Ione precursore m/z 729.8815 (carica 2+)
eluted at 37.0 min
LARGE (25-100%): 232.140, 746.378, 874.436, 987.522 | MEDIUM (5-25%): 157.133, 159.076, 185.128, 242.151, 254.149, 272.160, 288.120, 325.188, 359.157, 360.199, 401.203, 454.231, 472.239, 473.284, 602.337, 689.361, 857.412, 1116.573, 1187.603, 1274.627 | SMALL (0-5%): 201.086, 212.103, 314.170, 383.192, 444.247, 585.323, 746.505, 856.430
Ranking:
  LASAELQGSELQGR (0.99)
Mods: none | Theoretical neutral mass: 1457.7474 Da | Precursor error: +0.7 ppm | Bonds covered: 10 of 13 | Protein: Basal cell adhesion molecule (BCAM, A0A8C0RAP6) | Position in protein: 78-91 | Neutral mass: 1457.748 Da
Fragment assignments:
a2	157.133
AS internal	159.076
b2	185.128
AE internal	201.086
y2	232.140
LQ internal	242.151
b3-H2O	254.149
b3	272.160
SAE internal	288.120
AEL internal	314.170
b4-H2O	325.188
ASAE internal	359.157
y3	360.199
SAEL internal	401.203
a5	444.247
b5-H2O	454.231
b5	472.239
y4	473.284
b6	585.323
y6	689.361
y7	746.378
y8-H2O	856.430
y8-NH3	857.412
y8	874.436
y9	987.522
y10	1116.573
y11	1187.603
y12	1274.627

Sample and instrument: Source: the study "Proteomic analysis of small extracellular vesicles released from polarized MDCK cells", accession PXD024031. Species: Canis lupus familiaris. The sample: strain: MDCK; material: small extracellular vesicles (100,000 g pellet) from conditioned medium; medium: culture medium without fetal bovine serum. Proteolytic enzyme: trypsin. Instrument = Q Exactive.